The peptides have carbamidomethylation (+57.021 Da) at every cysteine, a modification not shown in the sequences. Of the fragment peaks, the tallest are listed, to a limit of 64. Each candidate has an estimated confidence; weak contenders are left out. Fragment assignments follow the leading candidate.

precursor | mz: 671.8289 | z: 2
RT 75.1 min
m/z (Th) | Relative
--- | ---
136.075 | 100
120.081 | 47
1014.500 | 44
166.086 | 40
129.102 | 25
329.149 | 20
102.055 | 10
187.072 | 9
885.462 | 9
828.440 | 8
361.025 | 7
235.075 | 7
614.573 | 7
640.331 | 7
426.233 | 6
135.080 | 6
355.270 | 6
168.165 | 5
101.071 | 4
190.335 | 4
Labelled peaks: y1 (166.086); y2 (329.149); b3 (355.270); b7 (828.440); b8 (885.462); b9 (1014.500); EG internal (187.072); immonium Q (101.071); immonium E (102.055); immonium F (120.081); immonium Y (136.075)
Putative peptide: KLLSQEEGEYF - high
Elemental formula: C61H91N13O21
Monoisotopic mass: 1341.6452 Da
Mass error: -1.5 ppm
Matched intensity: 80%
Bond coverage: 5 of 10
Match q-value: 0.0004

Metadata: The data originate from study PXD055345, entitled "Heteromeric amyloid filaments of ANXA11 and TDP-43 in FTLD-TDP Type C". Species sampled: Homo sapiens. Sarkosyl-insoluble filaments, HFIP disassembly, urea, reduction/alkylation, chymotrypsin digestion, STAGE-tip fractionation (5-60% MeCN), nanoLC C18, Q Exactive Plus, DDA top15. Peptides were generated by digestion with chymotrypsin. The fragmentation method was HCD, and the measurements were made on Q Exactive Plus.